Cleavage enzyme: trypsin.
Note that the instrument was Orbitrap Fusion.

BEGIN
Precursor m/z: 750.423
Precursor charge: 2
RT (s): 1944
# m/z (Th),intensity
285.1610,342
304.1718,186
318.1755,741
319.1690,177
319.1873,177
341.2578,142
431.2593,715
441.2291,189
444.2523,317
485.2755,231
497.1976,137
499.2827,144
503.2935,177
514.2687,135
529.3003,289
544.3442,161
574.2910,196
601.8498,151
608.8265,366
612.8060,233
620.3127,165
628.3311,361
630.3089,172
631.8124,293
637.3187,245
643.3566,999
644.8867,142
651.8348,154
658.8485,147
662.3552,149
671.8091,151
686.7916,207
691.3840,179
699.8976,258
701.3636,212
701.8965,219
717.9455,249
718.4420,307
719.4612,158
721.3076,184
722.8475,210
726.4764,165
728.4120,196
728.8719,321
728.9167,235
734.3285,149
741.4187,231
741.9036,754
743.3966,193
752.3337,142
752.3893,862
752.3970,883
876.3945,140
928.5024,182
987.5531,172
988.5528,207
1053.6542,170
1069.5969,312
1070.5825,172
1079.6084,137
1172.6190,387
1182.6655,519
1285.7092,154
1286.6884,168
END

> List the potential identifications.
1. TLIDEDRIILGNK (confidence 0.99)

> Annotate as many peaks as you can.
318.1755: y(3)
431.2593: y(4)
529.3003: y(9)++
544.3442: y(5)
643.3566: y(11)++
691.3840: y(12)-NH3++
699.8976: y(12)++
741.4187: p-H2O++
741.9036: p-NH3++
1172.6190: y(10)
1182.6655: b(10)
1285.7092: y(11)

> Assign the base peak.
The peak at m/z 643.3566 comes from y(11)++, that is, the last 11 residues (IDEDRIILGNK), charge 2+.